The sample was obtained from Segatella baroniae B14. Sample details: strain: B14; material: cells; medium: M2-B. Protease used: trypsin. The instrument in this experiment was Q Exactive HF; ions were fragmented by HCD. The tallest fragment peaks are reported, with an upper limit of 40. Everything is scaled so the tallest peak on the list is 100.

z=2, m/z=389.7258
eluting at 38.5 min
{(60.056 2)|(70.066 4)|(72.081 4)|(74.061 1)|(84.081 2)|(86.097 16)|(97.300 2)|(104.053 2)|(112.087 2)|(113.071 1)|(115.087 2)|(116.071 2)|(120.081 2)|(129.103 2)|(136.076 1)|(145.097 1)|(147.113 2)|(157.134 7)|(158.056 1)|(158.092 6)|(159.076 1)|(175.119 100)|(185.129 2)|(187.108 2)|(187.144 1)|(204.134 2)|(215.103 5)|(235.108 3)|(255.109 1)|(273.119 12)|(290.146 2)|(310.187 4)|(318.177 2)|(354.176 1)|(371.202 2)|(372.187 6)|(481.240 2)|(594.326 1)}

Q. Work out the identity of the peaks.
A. imm. L/I 86.10; a2+ 157.13; y1-H2O+ 129.10; y2-NH3+ 187.11; y3+ 318.18; imm. K-NH3 84.08; y1+ 147.11; y2+ 204.13; y4+ 481.24; b2+ 185.13; y5+ 594.33; imm. Y 136.08

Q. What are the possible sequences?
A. ALIYNGK
Est. probability: 0.98

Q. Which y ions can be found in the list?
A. y1, y2, y3, y4 and y5.

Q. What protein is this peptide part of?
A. 2-dehydro-3-deoxygluconokinase (PBR_1316, D8DWR0), residues 254 to 260.

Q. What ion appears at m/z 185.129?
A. At m/z 185.129: b2+, corresponding to the first 2 residues (AL), charge 1+.

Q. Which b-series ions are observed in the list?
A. b2.